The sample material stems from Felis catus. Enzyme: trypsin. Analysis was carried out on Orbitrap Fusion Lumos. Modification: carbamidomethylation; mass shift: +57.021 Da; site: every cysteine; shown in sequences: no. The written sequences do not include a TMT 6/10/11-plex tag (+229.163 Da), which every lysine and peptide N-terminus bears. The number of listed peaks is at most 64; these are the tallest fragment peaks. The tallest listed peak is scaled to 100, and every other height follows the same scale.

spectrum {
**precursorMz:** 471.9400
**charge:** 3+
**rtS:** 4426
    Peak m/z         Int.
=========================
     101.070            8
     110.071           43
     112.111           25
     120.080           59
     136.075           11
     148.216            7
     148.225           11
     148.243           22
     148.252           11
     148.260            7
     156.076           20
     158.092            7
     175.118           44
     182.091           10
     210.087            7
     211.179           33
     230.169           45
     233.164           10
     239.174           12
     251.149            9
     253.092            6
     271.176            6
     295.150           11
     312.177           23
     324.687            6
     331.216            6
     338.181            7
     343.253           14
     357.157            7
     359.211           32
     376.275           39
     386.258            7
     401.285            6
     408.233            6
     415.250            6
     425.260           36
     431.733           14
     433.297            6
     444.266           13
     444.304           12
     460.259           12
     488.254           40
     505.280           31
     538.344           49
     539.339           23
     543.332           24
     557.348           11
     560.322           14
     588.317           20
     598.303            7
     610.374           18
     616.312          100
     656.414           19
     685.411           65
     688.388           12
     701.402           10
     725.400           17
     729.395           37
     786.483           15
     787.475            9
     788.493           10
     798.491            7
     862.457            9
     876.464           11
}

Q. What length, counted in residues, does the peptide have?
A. 9 amino acid residues.

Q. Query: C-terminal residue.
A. Residue: arginine (R).

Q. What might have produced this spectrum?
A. EEQIFLLHR 0.99

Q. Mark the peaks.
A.
101.070,immonium Q
110.071,immonium H
120.080,immonium F
158.092,y1-NH3
175.118,y1
230.169,cleaved tag
251.149,internal LH
295.150,y2-NH3
312.177,y2
331.216,a1
359.211,b1
408.233,y3-NH3
425.260,y3
460.259,a2
488.254,b2
538.344,y4
588.317,a3
598.303,b3-H2O
616.312,b3
685.411,y5
701.402,a4
729.395,b4
798.491,y6
876.464,b5

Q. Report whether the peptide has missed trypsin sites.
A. None.

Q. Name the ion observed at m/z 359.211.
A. m/z 359.211: b1, the first residue (E), charge 1+.